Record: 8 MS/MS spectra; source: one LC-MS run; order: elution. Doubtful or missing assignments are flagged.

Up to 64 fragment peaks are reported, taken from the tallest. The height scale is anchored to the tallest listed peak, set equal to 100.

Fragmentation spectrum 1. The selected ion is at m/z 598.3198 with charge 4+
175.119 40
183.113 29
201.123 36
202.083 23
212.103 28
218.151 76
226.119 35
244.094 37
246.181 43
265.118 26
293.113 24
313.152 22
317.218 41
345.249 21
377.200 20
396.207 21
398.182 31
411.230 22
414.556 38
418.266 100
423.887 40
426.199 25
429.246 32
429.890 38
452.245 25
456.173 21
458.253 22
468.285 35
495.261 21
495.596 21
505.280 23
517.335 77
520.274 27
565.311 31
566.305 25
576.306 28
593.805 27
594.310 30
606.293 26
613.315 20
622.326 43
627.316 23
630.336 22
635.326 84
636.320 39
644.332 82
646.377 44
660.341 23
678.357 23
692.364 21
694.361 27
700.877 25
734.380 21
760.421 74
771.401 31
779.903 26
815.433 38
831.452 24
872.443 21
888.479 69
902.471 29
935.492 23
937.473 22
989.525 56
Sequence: SNKVQHIQGHGTITGANEVTVAK selected as M+1 (firm)
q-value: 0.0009 | Measured neutral mass: 2389.250 Da (M+1 peak)
Peak annotations:
175.119 40 unknown
183.113 29 unknown
201.123 36 y2-NH3
202.083 23 b2
212.103 28 unknown
218.151 76 y2
226.119 35 unknown
244.094 37 int. NE
246.181 43 unknown
265.118 26 unknown
293.113 24 unknown
313.152 22 b3-NH3
317.218 41 y3
345.249 21 unknown
377.200 20 b10+++
396.207 21 b11+++
398.182 31 unknown
411.230 22 b4-H2O
414.556 38 unknown
418.266 100 y4
423.887 40 unknown
426.199 25 unknown
429.246 32 b4
429.890 38 b12+++
452.245 25 unknown
456.173 21 unknown
458.253 22 unknown
468.285 35 unknown
495.261 21 y10++
495.596 21 unknown
505.280 23 unknown
517.335 77 y5
520.274 27 b15+++
565.311 31 unknown
566.305 25 unknown
576.306 28 unknown
593.805 27 b11++
594.310 30 b11++ 13C
606.293 26 unknown
613.315 20 unknown
622.326 43 y13-NH3++
627.316 23 unknown
630.336 22 unknown
635.326 84 b12-H2O++
636.320 39 unknown
644.332 82 b12++
646.377 44 y6
660.341 23 unknown
678.357 23 unknown
692.364 21 b13-NH3++
694.361 27 b6
700.877 25 b13++
734.380 21 unknown
760.421 74 y7
771.401 31 b15-NH3++
779.903 26 b15++
815.433 38 b16++
831.452 24 y8
872.443 21 b17++
888.479 69 y9
902.471 29 unknown
935.492 23 b8
937.473 22 unknown
989.525 56 y10

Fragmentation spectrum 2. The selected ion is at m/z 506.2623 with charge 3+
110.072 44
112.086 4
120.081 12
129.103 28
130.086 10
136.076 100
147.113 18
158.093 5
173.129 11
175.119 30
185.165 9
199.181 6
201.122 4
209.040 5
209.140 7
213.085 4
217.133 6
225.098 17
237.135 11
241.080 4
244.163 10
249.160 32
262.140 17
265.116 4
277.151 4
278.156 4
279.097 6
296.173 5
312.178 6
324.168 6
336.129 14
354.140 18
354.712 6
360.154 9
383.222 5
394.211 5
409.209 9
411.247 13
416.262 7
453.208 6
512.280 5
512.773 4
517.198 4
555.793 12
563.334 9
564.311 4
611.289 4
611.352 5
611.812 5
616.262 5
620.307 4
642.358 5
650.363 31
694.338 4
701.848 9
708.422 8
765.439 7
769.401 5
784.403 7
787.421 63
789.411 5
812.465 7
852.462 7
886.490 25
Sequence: LYESHVHSFAVAR selected as M+1 (firm)
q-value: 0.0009 | Measured neutral mass: 1515.765 Da (M+1 peak)
Peak annotations:
110.072 44 imm. H
112.086 4 imm. R-NH3
120.081 12 imm. F
129.103 28 unknown
130.086 10 unknown
136.076 100 imm. Y
147.113 18 unknown
158.093 5 y1-NH3
173.129 11 unknown
175.119 30 y1
185.165 9 unknown
199.181 6 unknown
201.122 4 unknown
209.040 5 unknown
209.140 7 int. HV-CO
213.085 4 unknown
217.133 6 unknown
225.098 17 int. SH
237.135 11 int. HV
241.080 4 unknown
244.163 10 unknown
249.160 32 a2
262.140 17 unknown
265.116 4 unknown
277.151 4 b2
278.156 4 unknown
279.097 6 unknown
296.173 5 unknown
312.178 6 unknown
324.168 6 int. SHV
336.129 14 int. ESH-H2O
354.140 18 int. ESH
354.712 6 unknown
360.154 9 unknown
383.222 5 unknown
394.211 5 y7++
409.209 9 unknown
411.247 13 unknown
416.262 7 y4
453.208 6 int. ESHV
512.280 5 y9++
512.773 4 unknown
517.198 4 unknown
555.793 12 y10++
563.334 9 y5
564.311 4 unknown
611.289 4 unknown
611.352 5 unknown
611.812 5 unknown
616.262 5 unknown
620.307 4 unknown
642.358 5 unknown
650.363 31 y6
694.338 4 unknown
701.848 9 y12++
708.422 8 unknown
765.439 7 unknown
769.401 5 unknown
784.403 7 unknown
787.421 63 y7
789.411 5 unknown
812.465 7 unknown
852.462 7 unknown
886.490 25 y8

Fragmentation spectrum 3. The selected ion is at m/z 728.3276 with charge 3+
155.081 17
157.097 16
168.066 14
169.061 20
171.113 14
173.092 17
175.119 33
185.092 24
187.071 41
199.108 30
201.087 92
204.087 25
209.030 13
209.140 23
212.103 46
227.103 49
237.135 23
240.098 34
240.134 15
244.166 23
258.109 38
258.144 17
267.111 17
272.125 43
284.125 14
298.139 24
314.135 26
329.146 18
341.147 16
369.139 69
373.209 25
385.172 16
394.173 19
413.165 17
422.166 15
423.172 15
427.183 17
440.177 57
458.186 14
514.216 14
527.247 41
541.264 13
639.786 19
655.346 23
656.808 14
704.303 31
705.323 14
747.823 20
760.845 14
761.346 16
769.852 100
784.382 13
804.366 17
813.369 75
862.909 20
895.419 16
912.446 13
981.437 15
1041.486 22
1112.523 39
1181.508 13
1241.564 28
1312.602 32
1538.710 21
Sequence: EGAEAVSPEAEAEQEKHEEL selected as M+1 (firm)
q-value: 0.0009 | Measured neutral mass: 2181.961 Da (M+1 peak)
Peak annotations:
155.081 17 unknown
157.097 16 int. SP-CO
168.066 14 unknown
169.061 20 b2-H2O
171.113 14 int. AV
173.092 17 int. AE-CO
175.119 33 unknown
185.092 24 int. SP
187.071 41 b2
199.108 30 int. PE-CO
201.087 92 int. AE
204.087 25 unknown
209.030 13 unknown
209.140 23 unknown
212.103 46 unknown
227.103 49 int. PE
237.135 23 unknown
240.098 34 b3-H2O
240.134 15 int. EK-H2O
244.166 23 unknown
258.109 38 b3
258.144 17 int. EK
267.111 17 int. HE
272.125 43 int. AEA
284.125 14 unknown
298.139 24 int. PEA
314.135 26 int. SPE
329.146 18 int. AEQ
341.147 16 unknown
369.139 69 b4-H2O
373.209 25 unknown
385.172 16 int. SPEA
394.173 19 unknown
413.165 17 unknown
422.166 15 unknown
423.172 15 unknown
427.183 17 int. PEAE
440.177 57 b5-H2O
458.186 14 b5
514.216 14 unknown
527.247 41 y4
541.264 13 unknown
639.786 19 unknown
655.346 23 y5
656.808 14 y11++
704.303 31 unknown
705.323 14 unknown
747.823 20 unknown
760.845 14 y13-H2O++
761.346 16 y13-NH3++
769.852 100 y13++
784.382 13 y6
804.366 17 y14-H2O++
813.369 75 y14++
862.909 20 y15++
895.419 16 y7-NH3
912.446 13 y7
981.437 15 unknown
1041.486 22 y8
1112.523 39 y9
1181.508 13 unknown
1241.564 28 y10
1312.602 32 y11
1538.710 21 y13

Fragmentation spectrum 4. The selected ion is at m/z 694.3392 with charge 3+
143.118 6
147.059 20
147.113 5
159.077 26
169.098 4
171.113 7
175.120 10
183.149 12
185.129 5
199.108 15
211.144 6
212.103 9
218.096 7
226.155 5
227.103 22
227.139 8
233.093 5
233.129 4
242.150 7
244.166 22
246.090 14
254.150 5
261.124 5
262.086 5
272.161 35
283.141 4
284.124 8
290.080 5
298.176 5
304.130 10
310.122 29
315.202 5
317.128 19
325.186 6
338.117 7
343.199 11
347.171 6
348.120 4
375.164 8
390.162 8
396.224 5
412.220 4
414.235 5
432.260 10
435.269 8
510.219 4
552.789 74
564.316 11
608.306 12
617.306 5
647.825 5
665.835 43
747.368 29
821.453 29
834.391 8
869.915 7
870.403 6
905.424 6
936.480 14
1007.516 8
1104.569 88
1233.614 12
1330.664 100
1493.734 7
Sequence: TGLAAC(pam)YPEPADKEEFIR (good)
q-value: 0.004 | Measured neutral mass: 2079.996 Da
Peak annotations:
143.118 6 int. GL-CO
147.059 20 unknown
147.113 5 unknown
159.077 26 b2
169.098 4 int. PA
171.113 7 int. GL
175.120 10 y1
183.149 12 unknown
185.129 5 int. LA
199.108 15 int. PE-CO
211.144 6 unknown
212.103 9 unknown
218.096 7 int. AC(pam)-CO
226.155 5 unknown
227.103 22 int. PE
227.139 8 unknown
233.093 5 unknown
233.129 4 int. YP-CO
242.150 7 int. GLA
244.166 22 a3
246.090 14 int. AC(pam)
254.150 5 b3-H2O
261.124 5 int. YP
262.086 5 unknown
272.161 35 b3
283.141 4 unknown
284.124 8 int. PAD
290.080 5 unknown
298.176 5 unknown
304.130 10 unknown
310.122 29 int. C(pam)Y-CO
315.202 5 a4
317.128 19 int. AAC(pam)
325.186 6 b4-H2O
338.117 7 int. C(pam)Y
343.199 11 b4
347.171 6 unknown
348.120 4 unknown
375.164 8 unknown
390.162 8 unknown
396.224 5 b5-H2O
412.220 4 int. PADK
414.235 5 b5
432.260 10 unknown
435.269 8 y3
510.219 4 int. PEPAD
552.789 74 y9++
564.316 11 y4
608.306 12 y10-H2O++
617.306 5 y10++
647.825 5 unknown
665.835 43 y11++
747.368 29 y12++
821.453 29 y6
834.391 8 y13++
869.915 7 y14++
870.403 6 unknown
905.424 6 y15++
936.480 14 y7
1007.516 8 y8
1104.569 88 y9
1233.614 12 y10
1330.664 100 y11
1493.734 7 y12

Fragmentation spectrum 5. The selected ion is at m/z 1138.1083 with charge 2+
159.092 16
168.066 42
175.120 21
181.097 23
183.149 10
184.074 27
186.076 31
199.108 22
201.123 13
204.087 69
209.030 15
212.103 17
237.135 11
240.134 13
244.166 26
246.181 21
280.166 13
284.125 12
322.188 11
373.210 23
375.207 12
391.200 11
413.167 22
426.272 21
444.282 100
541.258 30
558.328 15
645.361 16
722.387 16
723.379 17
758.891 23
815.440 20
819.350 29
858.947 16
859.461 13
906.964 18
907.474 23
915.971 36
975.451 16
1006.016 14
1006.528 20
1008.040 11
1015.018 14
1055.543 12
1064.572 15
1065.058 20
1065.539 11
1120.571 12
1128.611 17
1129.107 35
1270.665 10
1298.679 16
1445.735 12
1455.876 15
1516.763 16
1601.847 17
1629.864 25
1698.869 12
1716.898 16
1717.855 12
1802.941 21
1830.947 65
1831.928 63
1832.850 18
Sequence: KMAQMNDRPIIFALSNPTVK selected as M+1 (firm)
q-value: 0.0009 | Measured neutral mass: 2274.202 Da (M+1 peak)
Peak annotations:
159.092 16 unknown
168.066 42 unknown
175.120 21 unknown
181.097 23 int. PT-H2O
183.149 10 unknown
184.074 27 unknown
186.076 31 unknown
199.108 22 int. PT
201.123 13 int. LS
204.087 69 unknown
209.030 15 unknown
212.103 17 int. NP
237.135 11 unknown
240.134 13 unknown
244.166 26 unknown
246.181 21 y2
280.166 13 unknown
284.125 12 unknown
322.188 11 unknown
373.210 23 unknown
375.207 12 unknown
391.200 11 unknown
413.167 22 unknown
426.272 21 y4-H2O
444.282 100 y4
541.258 30 unknown
558.328 15 y5
645.361 16 y6
722.387 16 unknown
723.379 17 b12++
758.891 23 b13++
815.440 20 b14++
819.350 29 b7
858.947 16 b15++
859.461 13 unknown
906.964 18 b16-H2O++
907.474 23 b16-NH3++
915.971 36 b16++
975.451 16 b8
1006.016 14 b18-H2O++
1006.528 20 b18-NH3++
1008.040 11 y18++
1015.018 14 b18++
1055.543 12 b19-H2O++
1064.572 15 b19++
1065.058 20 y19-NH3++
1065.539 11 unknown
1120.571 12 unknown
1128.611 17 precursor-H2O++
1129.107 35 precursor-NH3++
1270.665 10 unknown
1298.679 16 b11
1445.735 12 b12
1455.876 15 y13
1516.763 16 b13
1601.847 17 unknown
1629.864 25 b14
1698.869 12 b15-H2O
1716.898 16 b15
1717.855 12 unknown
1802.941 21 a16
1830.947 65 b16
1831.928 63 unknown
1832.850 18 unknown

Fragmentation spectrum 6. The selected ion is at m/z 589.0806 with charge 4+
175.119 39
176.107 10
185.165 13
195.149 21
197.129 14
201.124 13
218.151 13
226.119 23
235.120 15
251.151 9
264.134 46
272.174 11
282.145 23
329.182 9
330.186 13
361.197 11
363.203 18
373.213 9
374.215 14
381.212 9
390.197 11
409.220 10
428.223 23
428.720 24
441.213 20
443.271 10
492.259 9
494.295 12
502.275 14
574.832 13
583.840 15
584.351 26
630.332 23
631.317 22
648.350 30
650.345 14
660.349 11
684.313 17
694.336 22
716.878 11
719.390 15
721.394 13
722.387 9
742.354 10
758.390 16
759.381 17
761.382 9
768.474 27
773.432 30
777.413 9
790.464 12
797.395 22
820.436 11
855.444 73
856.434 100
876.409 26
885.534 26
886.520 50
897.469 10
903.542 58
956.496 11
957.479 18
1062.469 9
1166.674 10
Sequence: QALGIHGLLPPSVLTPQQ(deam)QAQR (tentative); QALGIHGLLPPSVLTPQ(deam)QQAQR (speculative)
These differ only in where the modification sits.
Measured neutral mass: 2352.293 Da
Peak annotations (best match):
175.119 39 y1
176.107 10 unknown
185.165 13 unknown
195.149 21 unknown
197.129 14 unknown
201.124 13 unknown
218.151 13 unknown
226.119 23 unknown
235.120 15 unknown
251.151 9 unknown
264.134 46 int. PPS-H2O
272.174 11 unknown
282.145 23 int. PPS
329.182 9 unknown
330.186 13 b7-H2O++
361.197 11 unknown
363.203 18 unknown
373.213 9 unknown
374.215 14 y3
381.212 9 int. PPSV
390.197 11 unknown
409.220 10 unknown
428.223 23 unknown
428.720 24 y7++
441.213 20 unknown
443.271 10 b9-H2O++
492.259 9 unknown
494.295 12 unknown
502.275 14 y4
574.832 13 unknown
583.840 15 b12-H2O++
584.351 26 unknown
630.332 23 unknown
631.317 22 y5
648.350 30 unknown
650.345 14 unknown
660.349 11 b7-NH3
684.313 17 unknown
694.336 22 unknown
716.878 11 y13-H2O++
719.390 15 unknown
721.394 13 unknown
722.387 9 unknown
742.354 10 y6-NH3
758.390 16 unknown
759.381 17 y6
761.382 9 unknown
768.474 27 unknown
773.432 30 b8-NH3
777.413 9 unknown
790.464 12 b8
797.395 22 unknown
820.436 11 unknown
855.444 73 unknown
856.434 100 y7
876.409 26 unknown
885.534 26 b9-H2O
886.520 50 b9-NH3
897.469 10 unknown
903.542 58 b9
956.496 11 unknown
957.479 18 y8
1062.469 9 unknown
1166.674 10 b12-H2O

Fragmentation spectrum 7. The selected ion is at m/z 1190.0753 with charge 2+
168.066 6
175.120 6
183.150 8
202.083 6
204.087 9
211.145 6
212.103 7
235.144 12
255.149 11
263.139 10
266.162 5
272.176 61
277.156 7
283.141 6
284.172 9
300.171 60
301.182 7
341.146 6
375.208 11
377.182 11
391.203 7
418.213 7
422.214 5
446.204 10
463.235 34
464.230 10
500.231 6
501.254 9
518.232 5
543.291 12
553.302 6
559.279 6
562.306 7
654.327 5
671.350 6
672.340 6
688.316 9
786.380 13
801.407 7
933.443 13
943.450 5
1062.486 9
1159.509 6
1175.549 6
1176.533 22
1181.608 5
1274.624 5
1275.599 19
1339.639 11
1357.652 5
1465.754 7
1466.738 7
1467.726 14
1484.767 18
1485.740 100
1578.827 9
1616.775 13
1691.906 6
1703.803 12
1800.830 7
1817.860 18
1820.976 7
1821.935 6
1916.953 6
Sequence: WIYVNSMPIVNEFN(deam)QSTAHK (fair); WIYVNSMPIVNEFNQ(deam)STAHK (speculative)
These differ only in where the modification sits.
Measured neutral mass: 2378.136 Da
Peak annotations (best match):
168.066 6 unknown
175.120 6 unknown
183.150 8 int. PI-CO
202.083 6 int. NS
204.087 9 unknown
211.145 6 int. PI
212.103 7 unknown
235.144 12 int. YV-CO
255.149 11 unknown
263.139 10 int. YV
266.162 5 y2-H2O
272.176 61 a2
277.156 7 int. IY
283.141 6 unknown
284.172 9 y2
300.171 60 b2
301.182 7 unknown
341.146 6 unknown
375.208 11 unknown
377.182 11 int. YVN
391.203 7 unknown
418.213 7 unknown
422.214 5 unknown
446.204 10 unknown
463.235 34 b3
464.230 10 unknown
500.231 6 unknown
501.254 9 unknown
518.232 5 unknown
543.291 12 y5
553.302 6 int. PIVNE
559.279 6 unknown
562.306 7 b4
654.327 5 y6-NH3
671.350 6 y6
672.340 6 unknown
688.316 9 unknown
786.380 13 y7
801.407 7 unknown
933.443 13 y8
943.450 5 unknown
1062.486 9 y9
1159.509 6 y10-NH3
1175.549 6 unknown
1176.533 22 y10
1181.608 5 unknown
1274.624 5 unknown
1275.599 19 y11
1339.639 11 unknown
1357.652 5 unknown
1465.754 7 unknown
1466.738 7 unknown
1467.726 14 y13-H2O
1484.767 18 unknown
1485.740 100 y13
1578.827 9 unknown
1616.775 13 y14
1691.906 6 unknown
1703.803 12 y15
1800.830 7 y16-NH3
1817.860 18 y16
1820.976 7 unknown
1821.935 6 unknown
1916.953 6 unknown

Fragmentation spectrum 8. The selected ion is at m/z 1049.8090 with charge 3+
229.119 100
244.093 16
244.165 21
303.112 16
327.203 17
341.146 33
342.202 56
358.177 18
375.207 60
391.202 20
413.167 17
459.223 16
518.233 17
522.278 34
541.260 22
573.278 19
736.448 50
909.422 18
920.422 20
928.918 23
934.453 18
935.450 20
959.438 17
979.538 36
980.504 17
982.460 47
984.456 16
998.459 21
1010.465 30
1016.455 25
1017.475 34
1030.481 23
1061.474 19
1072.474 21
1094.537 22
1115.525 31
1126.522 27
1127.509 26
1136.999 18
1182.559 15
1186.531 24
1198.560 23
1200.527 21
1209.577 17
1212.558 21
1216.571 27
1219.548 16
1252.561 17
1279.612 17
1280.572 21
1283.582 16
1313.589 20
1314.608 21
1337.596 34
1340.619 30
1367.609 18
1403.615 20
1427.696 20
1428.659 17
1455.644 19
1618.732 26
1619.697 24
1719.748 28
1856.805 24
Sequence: DILMNGMVEGMVHTYDMDDNEPLHTLR selected as M+1 (fair); DILMN(deam)GMVEGMVHTYDMDDNEPLHTLR (speculative)
Either deamidation, or the instrument picked a heavier isotope.
Measured neutral mass: 3146.405 Da (M+1 peak)
Peak annotations (best match):
229.119 100 b2
244.093 16 unknown
244.165 21 unknown
303.112 16 int. MNG
327.203 17 unknown
341.146 33 int. NEP
342.202 56 b3
358.177 18 unknown
375.207 60 unknown
391.202 20 unknown
413.167 17 unknown
459.223 16 unknown
518.233 17 unknown
522.278 34 unknown
541.260 22 unknown
573.278 19 unknown
736.448 50 y6
909.422 18 unknown
920.422 20 unknown
928.918 23 y15++
934.453 18 unknown
935.450 20 unknown
959.438 17 unknown
979.538 36 y8
980.504 17 unknown
982.460 47 unknown
984.456 16 unknown
998.459 21 unknown
1010.465 30 unknown
1016.455 25 unknown
1017.475 34 unknown
1030.481 23 unknown
1061.474 19 unknown
1072.474 21 y18++
1094.537 22 y9
1115.525 31 unknown
1126.522 27 unknown
1127.509 26 unknown
1136.999 18 y19++
1182.559 15 unknown
1186.531 24 y20++
1198.560 23 unknown
1200.527 21 unknown
1209.577 17 y10
1212.558 21 unknown
1216.571 27 unknown
1219.548 16 unknown
1252.561 17 unknown
1279.612 17 unknown
1280.572 21 y22++
1283.582 16 unknown
1313.589 20 unknown
1314.608 21 unknown
1337.596 34 y23++
1340.619 30 y11
1367.609 18 unknown
1403.615 20 unknown
1427.696 20 unknown
1428.659 17 unknown
1455.644 19 y12
1618.732 26 y13
1619.697 24 unknown
1719.748 28 y14
1856.805 24 y15

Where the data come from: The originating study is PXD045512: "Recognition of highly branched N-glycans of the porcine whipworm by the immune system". Derived from Trichuris suis. The study characterises N-glycans of the porcine whipworm Trichuris suis and tests their recognition by lectins, C-reactive protein and infected pig sera using a natural glycan microarray. The deposited LC-MS/MS run is a proteomic identification of a selected SDS-PAGE gel band from worm material. Digestion protease: trypsin. These spectra were measured on Q Exactive.